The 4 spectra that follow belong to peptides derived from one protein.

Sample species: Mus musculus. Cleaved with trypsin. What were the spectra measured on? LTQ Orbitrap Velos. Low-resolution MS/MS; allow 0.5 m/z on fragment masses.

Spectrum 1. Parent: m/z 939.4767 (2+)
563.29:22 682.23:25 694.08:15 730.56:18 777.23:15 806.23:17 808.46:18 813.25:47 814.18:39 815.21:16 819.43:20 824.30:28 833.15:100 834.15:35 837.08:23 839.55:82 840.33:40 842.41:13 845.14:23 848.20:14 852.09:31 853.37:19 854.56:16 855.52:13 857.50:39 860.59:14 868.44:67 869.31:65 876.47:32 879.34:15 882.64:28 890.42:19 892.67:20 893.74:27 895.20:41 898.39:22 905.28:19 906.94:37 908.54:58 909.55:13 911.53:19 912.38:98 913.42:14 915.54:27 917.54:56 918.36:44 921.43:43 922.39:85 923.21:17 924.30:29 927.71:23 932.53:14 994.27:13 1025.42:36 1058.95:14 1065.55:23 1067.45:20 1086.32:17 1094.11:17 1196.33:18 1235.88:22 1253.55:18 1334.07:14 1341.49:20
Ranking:
  AAAPVQSEVLVMQSEYR | 99%
Peak identities: 682.23 [y(5)], 813.25 [y(6)], 833.15 [y(14)(2+)], 853.37 [b(9)], 868.44 [y(15)(2+)], 912.38 [y(7)], 913.42 [y(7) isotope], 1025.42 [y(8)], 1065.55 [b(11)], 1253.55 [y(10)]

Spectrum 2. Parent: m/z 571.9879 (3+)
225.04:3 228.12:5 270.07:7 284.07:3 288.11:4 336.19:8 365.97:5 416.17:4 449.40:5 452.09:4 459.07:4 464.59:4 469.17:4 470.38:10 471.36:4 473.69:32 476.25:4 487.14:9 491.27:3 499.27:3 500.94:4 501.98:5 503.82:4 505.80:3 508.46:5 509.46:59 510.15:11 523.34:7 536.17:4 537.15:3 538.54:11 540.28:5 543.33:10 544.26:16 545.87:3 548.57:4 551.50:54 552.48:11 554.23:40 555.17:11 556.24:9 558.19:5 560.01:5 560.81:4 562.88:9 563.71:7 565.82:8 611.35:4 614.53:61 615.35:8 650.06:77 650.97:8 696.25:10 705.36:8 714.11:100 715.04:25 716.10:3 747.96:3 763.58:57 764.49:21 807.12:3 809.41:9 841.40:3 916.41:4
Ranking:
  TSVQAAAASVVEKPVTR | 99%
Peak identities: 288.11 [b(3)], 416.17 [b(4)], 470.38 [y(14)-H2O(3+) or b(5)-NH3], 487.14 [b(5)], 509.46 [y(15)(3+)], 538.54 [y(16)(3+)], 540.28 [b(6)-H2O], 543.33 [y(10)(2+)], 558.19 [b(6)], 611.35 [b(7)-H2O], 614.53 [y(12)(2+)], 650.06 [y(13)(2+)], 714.11 [y(14)(2+)], 763.58 [y(15)(2+)], 807.12 [y(16)(2+)]

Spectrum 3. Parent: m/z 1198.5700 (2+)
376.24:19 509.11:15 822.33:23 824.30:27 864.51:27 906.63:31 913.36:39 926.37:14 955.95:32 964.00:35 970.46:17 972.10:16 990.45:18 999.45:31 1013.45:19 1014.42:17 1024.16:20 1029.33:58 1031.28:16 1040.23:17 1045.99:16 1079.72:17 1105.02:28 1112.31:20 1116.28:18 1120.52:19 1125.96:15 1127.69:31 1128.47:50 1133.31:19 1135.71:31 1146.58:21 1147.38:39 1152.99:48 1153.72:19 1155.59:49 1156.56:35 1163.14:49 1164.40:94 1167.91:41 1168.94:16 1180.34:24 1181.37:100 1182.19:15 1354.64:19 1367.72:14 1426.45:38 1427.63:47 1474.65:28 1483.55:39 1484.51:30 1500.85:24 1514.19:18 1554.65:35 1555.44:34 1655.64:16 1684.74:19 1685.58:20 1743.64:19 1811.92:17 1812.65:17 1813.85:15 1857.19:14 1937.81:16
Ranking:
  AAGQAADKEAGPAAASPQESESPQK | 99%
Peak identities: 824.30 [b(9)-H2O], 906.63 [y(18)(2+)], 913.36 [b(10)], 964.00 [y(19)(2+)], 970.46 [b(11)], 990.45 [y(20)-H2O(2+)], 999.45 [y(20)(2+)], 1029.33 [y(9)], 1116.28 [y(10)], 1127.69 [y(23)(2+)], 1163.14 [y(24)(2+)], 1426.45 [y(14)], 1483.55 [y(15)], 1484.51 [y(15) isotope], 1554.65 [y(16)], 1811.92 [y(18)], 1937.81 [b(21)]

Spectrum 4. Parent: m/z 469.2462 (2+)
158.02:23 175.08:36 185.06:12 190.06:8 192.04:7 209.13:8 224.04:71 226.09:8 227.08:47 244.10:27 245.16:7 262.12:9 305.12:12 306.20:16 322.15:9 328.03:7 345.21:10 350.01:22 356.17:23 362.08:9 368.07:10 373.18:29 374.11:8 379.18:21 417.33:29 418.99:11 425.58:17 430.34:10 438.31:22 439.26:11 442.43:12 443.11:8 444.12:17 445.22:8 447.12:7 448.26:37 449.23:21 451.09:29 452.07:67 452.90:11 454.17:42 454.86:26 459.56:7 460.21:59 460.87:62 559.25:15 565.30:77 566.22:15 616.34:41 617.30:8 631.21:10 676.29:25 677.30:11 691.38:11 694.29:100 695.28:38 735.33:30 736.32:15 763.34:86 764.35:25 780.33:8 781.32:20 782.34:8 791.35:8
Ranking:
  SREVSGFR | 98%
Peak identities: 175.08 [y(1)], 226.09 [b(2)-H2O], 227.08 [b(2)-NH3], 244.10 [b(2)], 305.12 [y(2)-NH3], 322.15 [y(2)], 345.21 [a(3)], 356.17 [b(3)-NH3], 373.18 [b(3)], 374.11 [b(3) isotope], 379.18 [y(3)], 454.17 [b(4)-H2O], 460.21 [precursor-H2O(2+)], 559.25 [b(5)], 565.30 [y(5)], 566.22 [y(5) isotope], 616.34 [b(6)], 617.30 [b(6) isotope], 676.29 [y(6)-H2O], 694.29 [y(6)], 695.28 [y(6) isotope], 763.34 [b(7)], 764.35 [b(7) isotope]

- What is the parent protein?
  Msx2-interacting protein (Spen, Q62504).